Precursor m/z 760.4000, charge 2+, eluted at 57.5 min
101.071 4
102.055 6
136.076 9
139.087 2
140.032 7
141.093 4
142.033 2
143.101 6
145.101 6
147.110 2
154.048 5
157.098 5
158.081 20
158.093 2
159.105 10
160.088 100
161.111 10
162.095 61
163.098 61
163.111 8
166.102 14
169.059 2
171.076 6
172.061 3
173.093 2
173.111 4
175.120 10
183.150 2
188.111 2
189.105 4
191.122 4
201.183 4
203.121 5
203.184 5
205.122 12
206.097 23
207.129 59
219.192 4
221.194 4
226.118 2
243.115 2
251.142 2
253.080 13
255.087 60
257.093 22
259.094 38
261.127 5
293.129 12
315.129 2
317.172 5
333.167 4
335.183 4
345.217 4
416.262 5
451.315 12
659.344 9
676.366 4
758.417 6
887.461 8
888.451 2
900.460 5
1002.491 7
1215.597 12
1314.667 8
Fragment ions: [(175.120, "y1"), (416.262, "y4"), (659.344, "y7"), (758.417, "y8"), (887.461, "y9"), (1002.491, "y10"), (158.093, "y1-NH3"), (900.460, "b6-H2O"), (102.055, "imm E")]
Putative IDs:
1) [iTRAQ8plex]-NVDEVGGEALGR, probability 80%
2) another sequence or form, probability 20%

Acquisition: Sample from Homo sapiens. Conditions of this sample: material: uterosacral ligament connective tissue. The digest was prepared with trypsin. The mass spectrometer used for acquisition was Q Exactive.